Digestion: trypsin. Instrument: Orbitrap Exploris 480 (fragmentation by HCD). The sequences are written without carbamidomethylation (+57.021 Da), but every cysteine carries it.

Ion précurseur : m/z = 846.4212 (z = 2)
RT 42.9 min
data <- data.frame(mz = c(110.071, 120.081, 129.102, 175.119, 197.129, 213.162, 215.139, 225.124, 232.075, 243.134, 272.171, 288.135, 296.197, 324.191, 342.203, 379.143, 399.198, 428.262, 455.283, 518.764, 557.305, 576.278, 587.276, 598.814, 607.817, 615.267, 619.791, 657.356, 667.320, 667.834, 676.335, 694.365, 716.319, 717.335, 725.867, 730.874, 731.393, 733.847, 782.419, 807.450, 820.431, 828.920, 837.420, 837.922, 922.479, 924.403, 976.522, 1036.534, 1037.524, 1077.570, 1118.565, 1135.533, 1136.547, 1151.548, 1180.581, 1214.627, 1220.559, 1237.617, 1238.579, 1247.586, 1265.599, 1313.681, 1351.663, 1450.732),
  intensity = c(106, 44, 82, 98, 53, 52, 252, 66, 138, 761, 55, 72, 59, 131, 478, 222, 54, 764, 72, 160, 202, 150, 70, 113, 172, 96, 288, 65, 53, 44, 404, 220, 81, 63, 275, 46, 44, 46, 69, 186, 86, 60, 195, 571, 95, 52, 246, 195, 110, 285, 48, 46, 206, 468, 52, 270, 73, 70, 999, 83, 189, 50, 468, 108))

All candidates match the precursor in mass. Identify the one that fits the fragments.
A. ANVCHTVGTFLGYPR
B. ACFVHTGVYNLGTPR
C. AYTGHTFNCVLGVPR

B, namely ACFVHTGVYNLGTPR.

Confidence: almost certain, 99%
Assigned peaks:
y10: 1077.570
y11: 1214.627
y9: 976.522
b3: 379.143
parent-18^2: 837.420
y11^2: 607.817
b2: 232.075
y11-18^2: 598.814
imm H: 110.071
y1: 175.119
b5: 615.267
y7: 820.431
b6: 716.319
a5: 587.276
y2: 272.171
y12: 1313.681
imm F: 120.081